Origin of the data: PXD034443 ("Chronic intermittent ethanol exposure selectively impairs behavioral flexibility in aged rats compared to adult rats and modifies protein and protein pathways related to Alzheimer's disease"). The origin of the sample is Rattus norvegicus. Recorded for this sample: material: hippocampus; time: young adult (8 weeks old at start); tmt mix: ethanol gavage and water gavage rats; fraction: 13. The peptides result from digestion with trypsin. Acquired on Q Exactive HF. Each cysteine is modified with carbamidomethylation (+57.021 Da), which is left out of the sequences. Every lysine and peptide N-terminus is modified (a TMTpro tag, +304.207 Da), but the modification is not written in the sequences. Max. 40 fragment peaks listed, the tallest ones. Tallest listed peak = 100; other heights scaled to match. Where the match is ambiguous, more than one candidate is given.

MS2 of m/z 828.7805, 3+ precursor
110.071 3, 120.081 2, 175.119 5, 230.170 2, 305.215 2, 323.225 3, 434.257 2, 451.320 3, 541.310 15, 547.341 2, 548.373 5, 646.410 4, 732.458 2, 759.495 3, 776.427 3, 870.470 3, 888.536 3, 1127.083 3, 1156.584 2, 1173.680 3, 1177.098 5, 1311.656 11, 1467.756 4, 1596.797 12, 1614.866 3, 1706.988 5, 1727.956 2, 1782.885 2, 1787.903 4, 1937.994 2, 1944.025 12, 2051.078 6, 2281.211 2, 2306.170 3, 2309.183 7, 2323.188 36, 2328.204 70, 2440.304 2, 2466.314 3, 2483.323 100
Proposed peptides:
1. EIVIEERPSQELTDLN(-17.03)GVR, probability 0.70
Identified fragments:
110.071 3 <n/a>, 120.081 2 <n/a>, 175.119 5 <y1>, 230.170 2 <n/a>, 305.215 2 <intact tag>, 323.225 3 <n/a>, 434.257 2 <b1>, 451.320 3 <n/a>, 541.310 15 <y5>, 547.341 2 <b2>, 548.373 5 <n/a>, 646.410 4 <b3>, 732.458 2 <n/a>, 759.495 3 <b4>, 776.427 3 <n/a>, 870.470 3 <y8>, 888.536 3 <b5>, 1127.083 3 <n/a>, 1156.584 2 <n/a>, 1173.680 3 <b7>, 1177.098 5 <n/a>, 1311.656 11 <y12>, 1467.756 4 <y13>, 1596.797 12 <y14>, 1614.866 3 <b11>, 1706.988 5 <n/a>, 1727.956 2 <b12>, 1782.885 2 <n/a>, 1787.903 4 <n/a>, 1937.994 2 <y17>, 1944.025 12 <b14>, 2051.078 6 <y18>, 2281.211 2 <n/a>, 2306.170 3 <n/a>, 2309.183 7 <n/a>, 2323.188 36 <n/a>, 2328.204 70 <n/a>, 2440.304 2 <n/a>, 2466.314 3 <n/a>, 2483.323 100 <n/a>